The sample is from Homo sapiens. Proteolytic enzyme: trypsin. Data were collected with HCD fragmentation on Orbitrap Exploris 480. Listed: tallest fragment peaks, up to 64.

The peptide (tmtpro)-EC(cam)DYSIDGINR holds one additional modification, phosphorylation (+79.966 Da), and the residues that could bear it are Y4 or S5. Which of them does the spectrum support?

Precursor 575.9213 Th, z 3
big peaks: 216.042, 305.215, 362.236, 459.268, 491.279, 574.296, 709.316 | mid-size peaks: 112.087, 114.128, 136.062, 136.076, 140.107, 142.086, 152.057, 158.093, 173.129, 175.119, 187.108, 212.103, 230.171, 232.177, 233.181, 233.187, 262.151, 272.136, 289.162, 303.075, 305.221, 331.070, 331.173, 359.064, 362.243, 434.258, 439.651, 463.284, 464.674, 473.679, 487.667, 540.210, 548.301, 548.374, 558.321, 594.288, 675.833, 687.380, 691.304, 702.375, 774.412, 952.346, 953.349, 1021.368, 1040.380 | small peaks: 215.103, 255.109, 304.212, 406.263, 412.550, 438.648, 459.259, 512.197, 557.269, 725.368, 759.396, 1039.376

The modification must be on Y4, not on S5, to fit y7+ at 774.412 and b4+ at 952.346. The site turns out to be Y4: (tmtpro)-EC(cam)DY(ph)SIDGINR.

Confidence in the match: secure, 99%
Fragment matches: immonium R-NH3 (112.09), immonium Y (136.08), y1-NH3+ (158.09), y1+ (175.12), immonium Y(ph) (216.04), y2-NH3+ (272.14), y2+ (289.16), whole tag (305.22), a1+ (406.26), b1+ (434.26), y4+ (459.27), y5-NH3+ (557.27), y5+ (574.30), b2+ (594.29), y6+ (687.38), b3-H2O+ (691.30), b3+ (709.32), y7+ (774.41), b4+ (952.35), b5-H2O+ (1021.37), b5+ (1039.38)